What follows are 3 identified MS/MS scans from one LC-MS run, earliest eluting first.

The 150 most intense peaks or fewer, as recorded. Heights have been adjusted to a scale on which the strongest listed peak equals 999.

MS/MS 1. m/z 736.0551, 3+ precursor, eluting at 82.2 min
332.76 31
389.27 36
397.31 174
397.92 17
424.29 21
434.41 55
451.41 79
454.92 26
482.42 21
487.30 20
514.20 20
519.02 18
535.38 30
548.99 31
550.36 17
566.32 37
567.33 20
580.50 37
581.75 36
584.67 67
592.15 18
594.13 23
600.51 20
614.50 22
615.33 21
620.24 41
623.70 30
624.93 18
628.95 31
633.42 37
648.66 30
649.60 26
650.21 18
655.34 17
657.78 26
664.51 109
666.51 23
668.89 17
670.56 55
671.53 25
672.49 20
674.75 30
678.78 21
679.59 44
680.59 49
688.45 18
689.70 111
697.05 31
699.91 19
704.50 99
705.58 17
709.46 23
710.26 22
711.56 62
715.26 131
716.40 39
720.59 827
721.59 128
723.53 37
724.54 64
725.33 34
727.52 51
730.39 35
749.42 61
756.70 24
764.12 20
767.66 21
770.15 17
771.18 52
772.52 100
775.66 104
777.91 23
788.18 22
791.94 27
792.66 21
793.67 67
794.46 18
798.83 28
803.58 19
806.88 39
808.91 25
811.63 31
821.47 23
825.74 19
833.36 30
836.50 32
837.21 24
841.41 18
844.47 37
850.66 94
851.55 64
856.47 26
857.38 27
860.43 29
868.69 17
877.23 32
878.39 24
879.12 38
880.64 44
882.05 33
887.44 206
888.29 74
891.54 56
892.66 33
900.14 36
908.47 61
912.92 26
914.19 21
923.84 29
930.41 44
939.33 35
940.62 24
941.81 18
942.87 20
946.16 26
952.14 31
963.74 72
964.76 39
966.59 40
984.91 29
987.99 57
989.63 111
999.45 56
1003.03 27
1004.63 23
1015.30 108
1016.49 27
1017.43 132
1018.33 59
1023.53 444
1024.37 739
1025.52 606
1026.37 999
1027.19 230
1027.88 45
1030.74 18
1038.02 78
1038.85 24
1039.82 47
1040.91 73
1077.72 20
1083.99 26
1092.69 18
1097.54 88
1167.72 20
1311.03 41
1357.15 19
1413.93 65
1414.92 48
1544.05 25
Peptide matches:
#1 [+304.2071]-ETEWLFGMDEGRK[+304.2071] (90%)
Modified residues: a TMTpro tag on the N-terminus and a TMTpro tag on K13
Bond coverage: 7 of 12
Stretches of unproven order: E3-W4, F6-G7, M8-D9, E10-R12
Annotation: 887.44 [y12^2], 397.31 [y4^2], 664.51 [y3 or b3], 775.66 [y4-18], 850.66 [b4], 451.41 [y1], 963.74 [b5], 793.67 [y4], 1413.93 [b9], 851.55 [b4 isotope], 1414.92 [b9 isotope], 1039.82 [y6], 964.76 [b5 isotope], 535.38 [b2], 1167.72 [b7]

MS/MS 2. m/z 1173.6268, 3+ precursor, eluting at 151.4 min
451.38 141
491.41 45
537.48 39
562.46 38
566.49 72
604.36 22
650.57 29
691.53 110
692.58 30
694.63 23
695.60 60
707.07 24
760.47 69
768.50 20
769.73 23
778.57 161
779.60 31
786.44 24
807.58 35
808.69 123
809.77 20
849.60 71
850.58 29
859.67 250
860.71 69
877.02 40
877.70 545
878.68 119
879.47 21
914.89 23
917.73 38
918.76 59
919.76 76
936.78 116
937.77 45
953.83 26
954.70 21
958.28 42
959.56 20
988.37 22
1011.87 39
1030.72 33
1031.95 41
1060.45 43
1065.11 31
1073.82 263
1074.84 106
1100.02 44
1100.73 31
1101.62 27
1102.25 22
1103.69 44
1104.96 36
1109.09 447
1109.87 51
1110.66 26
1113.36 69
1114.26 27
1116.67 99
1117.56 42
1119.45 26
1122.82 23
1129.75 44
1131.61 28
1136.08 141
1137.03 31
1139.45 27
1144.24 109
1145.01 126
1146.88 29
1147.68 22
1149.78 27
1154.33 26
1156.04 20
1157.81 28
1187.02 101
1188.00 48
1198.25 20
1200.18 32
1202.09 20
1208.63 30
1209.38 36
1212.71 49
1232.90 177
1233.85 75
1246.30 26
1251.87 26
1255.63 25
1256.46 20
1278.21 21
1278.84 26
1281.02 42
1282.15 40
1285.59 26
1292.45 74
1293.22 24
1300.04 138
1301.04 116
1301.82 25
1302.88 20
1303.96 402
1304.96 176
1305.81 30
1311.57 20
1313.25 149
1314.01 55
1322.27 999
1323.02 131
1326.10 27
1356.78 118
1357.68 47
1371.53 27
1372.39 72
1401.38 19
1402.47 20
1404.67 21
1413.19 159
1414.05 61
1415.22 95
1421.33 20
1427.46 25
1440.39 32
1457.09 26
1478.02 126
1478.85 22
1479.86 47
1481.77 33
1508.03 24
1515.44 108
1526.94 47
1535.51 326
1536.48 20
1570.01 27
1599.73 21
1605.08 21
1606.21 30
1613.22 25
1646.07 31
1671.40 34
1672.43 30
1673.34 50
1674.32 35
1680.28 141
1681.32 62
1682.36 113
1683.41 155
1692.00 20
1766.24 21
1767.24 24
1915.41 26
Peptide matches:
#1 [+304.2071]-WAESVPEEAPGFSNTSLIILHQLEDK[+304.2071] (99%)
Modified residues: a TMTpro tag on the N-terminus and a TMTpro tag on K26
Bond coverage: 19 of 25
Stretches of unproven order: P6-E7, P10-F12, N14-T15, S16-I18
Annotation: 877.70 [b5], 1109.09 [y17^2], 1303.96 [b9], 1073.82 [y6], 859.67 [b5-18], 1232.90 [b8], 1304.96 [b9 isotope], 778.57 [b4], 1413.19 [y9 or b23^2], 451.38 [y1], 1300.04 [y8], 808.69 [y4], 878.68 [b5 isotope], 1301.04 [y8 isotope], 936.78 [y5], 691.53 [b3], 1144.24 [y18^2], 1074.84 [y6 isotope], 1187.02 [y7], 1415.22 [y23^2], 1233.85 [b8 isotope], 566.49 [y2], 860.71 [b5-18 isotope], 695.60 [y3], 1188.00 [y7 isotope], 491.41 [b1], 937.77 [y5 isotope], 1103.69 [b7], 562.46 [b2], 779.60 [b4 isotope], 692.58 [b3 isotope], 1915.41 [y14], 1613.22 [y11], 1605.08 [b12], 809.77 [y4 isotope], 1692.00 [b13]

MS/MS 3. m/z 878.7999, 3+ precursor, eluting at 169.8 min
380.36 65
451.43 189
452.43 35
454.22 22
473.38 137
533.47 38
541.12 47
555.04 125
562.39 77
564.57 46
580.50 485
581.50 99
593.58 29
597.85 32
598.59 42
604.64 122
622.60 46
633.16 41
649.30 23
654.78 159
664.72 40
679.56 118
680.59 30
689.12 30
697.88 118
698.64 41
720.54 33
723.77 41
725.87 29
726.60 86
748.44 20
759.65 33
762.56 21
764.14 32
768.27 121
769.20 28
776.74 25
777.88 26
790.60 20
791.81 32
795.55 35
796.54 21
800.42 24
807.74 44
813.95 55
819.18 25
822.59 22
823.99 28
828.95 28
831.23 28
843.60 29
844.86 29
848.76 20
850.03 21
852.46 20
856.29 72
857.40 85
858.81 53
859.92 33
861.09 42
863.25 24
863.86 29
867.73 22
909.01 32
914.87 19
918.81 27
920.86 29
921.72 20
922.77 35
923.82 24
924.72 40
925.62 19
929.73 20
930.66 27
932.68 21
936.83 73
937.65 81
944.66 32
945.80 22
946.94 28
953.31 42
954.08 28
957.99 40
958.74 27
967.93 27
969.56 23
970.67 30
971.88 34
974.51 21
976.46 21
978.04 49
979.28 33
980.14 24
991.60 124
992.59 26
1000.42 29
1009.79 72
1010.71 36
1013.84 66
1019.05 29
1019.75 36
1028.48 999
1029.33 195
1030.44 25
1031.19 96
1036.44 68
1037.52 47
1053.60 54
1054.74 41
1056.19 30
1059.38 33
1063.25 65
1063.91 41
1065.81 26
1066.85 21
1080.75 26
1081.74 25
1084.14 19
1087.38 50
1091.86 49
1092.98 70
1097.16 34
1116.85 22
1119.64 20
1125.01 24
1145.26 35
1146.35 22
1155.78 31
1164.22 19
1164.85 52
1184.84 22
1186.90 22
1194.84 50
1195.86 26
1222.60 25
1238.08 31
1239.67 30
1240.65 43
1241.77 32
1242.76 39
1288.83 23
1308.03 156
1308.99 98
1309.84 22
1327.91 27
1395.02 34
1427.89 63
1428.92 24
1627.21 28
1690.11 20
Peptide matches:
#1 [+304.2071]-LLEYIEEISC[+57.0215]ASDQVEK[+304.2071] (99%)
Modified residues: a TMTpro tag on the N-terminus, carbamidomethylation on C10 and a TMTpro tag on K17
Bond coverage: 12 of 16
Stretches of unproven order: L1-I5
Annotation: 1028.48 [b15^2], 580.50 [y2], 451.43 [y1], 654.78 [b8^2], 1308.03 [b8], 991.60 [y6-18], 679.56 [y3], 697.88 [b9^2], 581.50 [y2 isotope], 1308.99 [b8 isotope], 857.40 [b12^2], 936.83 [b5], 1009.79 [y6], 1194.84 [b7], 807.74 [y4], 1010.71 [y6 isotope], 452.43 [y1 isotope], 922.77 [y5], 1395.02 [b9], 680.59 [y3 isotope], 1327.91 [y9], 992.59 [y6-18 isotope], 1195.86 [b7 isotope], 1080.75 [y7], 1065.81 [b6], 923.82 [y5 isotope], 1066.85 [b6 isotope]

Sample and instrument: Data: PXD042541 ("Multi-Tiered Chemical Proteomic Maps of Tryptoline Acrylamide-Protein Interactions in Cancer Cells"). Sampled organism(s): Homo sapiens. The study maps protein targets of stereochemically defined, alkyne-tagged tryptoline acrylamide electrophiles (stereoprobes) in human cancer cells. It combines protein-directed and cysteine-directed activity-based protein profiling of compound-treated cells. Each run appears to combine several compound treatments in one multiplexed sample. Experimental condition: strain: Ramos; material: cells. Enzyme used for proteolysis: trypsin. For these spectra the fragmentation method was CID. Low-resolution MS/MS; allow 0.5 m/z on fragment masses.